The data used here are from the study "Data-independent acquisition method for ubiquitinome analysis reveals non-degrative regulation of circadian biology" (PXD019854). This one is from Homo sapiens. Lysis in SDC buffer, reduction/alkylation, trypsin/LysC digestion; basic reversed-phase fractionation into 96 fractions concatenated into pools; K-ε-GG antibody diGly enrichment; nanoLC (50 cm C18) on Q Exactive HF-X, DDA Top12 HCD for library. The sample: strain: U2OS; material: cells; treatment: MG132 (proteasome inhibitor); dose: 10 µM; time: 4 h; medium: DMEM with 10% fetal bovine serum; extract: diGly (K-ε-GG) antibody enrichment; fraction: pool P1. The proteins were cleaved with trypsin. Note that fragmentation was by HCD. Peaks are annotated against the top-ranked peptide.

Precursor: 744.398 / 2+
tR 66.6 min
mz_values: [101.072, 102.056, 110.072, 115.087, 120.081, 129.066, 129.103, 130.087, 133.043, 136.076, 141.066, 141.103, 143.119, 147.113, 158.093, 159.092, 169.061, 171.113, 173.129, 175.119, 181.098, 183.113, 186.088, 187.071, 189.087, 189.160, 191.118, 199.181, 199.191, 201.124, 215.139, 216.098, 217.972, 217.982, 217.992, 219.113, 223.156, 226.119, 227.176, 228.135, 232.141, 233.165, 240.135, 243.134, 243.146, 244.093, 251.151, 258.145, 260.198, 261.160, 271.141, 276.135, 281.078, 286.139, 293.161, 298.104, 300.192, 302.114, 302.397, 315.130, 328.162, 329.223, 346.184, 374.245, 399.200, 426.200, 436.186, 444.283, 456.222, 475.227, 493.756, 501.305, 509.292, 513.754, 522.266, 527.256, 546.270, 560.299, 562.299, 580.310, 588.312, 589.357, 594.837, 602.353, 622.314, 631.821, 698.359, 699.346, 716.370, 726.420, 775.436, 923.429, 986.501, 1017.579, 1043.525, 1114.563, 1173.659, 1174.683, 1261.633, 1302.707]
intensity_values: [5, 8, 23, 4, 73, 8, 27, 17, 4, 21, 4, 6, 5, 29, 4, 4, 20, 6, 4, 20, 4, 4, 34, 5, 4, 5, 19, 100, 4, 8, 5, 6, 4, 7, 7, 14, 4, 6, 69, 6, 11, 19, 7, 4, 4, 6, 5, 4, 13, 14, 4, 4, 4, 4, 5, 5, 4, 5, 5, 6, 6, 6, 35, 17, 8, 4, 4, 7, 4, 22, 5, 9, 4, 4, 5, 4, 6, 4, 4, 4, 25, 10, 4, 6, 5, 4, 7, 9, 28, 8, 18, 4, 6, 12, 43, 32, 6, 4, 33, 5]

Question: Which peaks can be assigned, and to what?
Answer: 186.088 is b2; 147.113 is y1; 129.103 is y1-H2O; 169.061 is b2-NH3; 775.436 is y6; 130.087 is y1-NH3; 260.198 is y2; 1017.579 is y7; 589.357 is y5; 102.056 is imm. E; 315.130 is b3; 1173.659 is y9; 1302.707 is y10; 101.072 is imm. Q; 298.104 is b3-NH3; 158.093 is a2; 159.092 is imm. W; 509.292 is y7 2+

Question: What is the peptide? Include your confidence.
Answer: {"GQEGVK[+114.0429]WSELIK": "firm, 99%"}

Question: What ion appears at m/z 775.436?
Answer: That's y6 at m/z 775.436, in other words the last 6 residues (WSELIK), charge 1+.

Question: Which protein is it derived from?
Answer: Sodium-dependent phosphate transporter 1 (SLC20A1, Q8WUM9), residues 146 to 157.